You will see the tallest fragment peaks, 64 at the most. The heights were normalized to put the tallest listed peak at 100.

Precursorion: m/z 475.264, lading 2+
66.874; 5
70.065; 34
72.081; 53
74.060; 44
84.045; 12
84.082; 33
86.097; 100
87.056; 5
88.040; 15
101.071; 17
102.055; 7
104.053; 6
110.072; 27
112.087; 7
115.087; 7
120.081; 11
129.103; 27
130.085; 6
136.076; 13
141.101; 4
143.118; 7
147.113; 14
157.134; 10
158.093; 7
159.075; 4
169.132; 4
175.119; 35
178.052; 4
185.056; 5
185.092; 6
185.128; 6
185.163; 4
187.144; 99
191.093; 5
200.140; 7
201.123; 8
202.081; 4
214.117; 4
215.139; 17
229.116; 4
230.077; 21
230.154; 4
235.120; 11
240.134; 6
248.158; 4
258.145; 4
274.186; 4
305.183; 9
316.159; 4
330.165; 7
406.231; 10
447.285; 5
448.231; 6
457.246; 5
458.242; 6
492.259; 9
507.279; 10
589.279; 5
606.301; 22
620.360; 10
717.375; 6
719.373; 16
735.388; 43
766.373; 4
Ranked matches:
- TLDLTTGTK, probability 0.99
Chemical formula: C40H72N10O16
Calculated mass: 948.5128 Da
Explained intensity: 51%
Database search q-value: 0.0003
From protein: YjbQ family protein (SRIMR7_04425, A0ABY3YVK5)
Residues: 9-17
Organism: Streptomyces rimosus
Measured neutral mass: 948.513 Da
Annotation: a1 74.060; imm(K-17) 84.082; imm(L/I) 86.097; imm(D) 88.040; y1-18 129.103; y1-17 130.085; y1 147.113; internal TG 159.075; a2 187.144; internal LD-28 201.123; b2 215.139; internal LD 229.116; y2-18 230.154; y2 248.158; y3 305.183; b3 330.165; y4 406.231; y5 507.279; y6 620.360; y7-18 717.375; y7 735.388

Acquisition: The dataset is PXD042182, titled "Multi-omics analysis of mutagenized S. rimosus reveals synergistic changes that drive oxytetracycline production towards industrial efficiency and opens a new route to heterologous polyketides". organism=Streptomyces rimosus subsp. rimosus. Sample details: material: cells. The sample was digested using trypsin. Recorded on Q Exactive HF. Where isotope peaks gave a fragment's charge, it was converted to its singly charged m/z.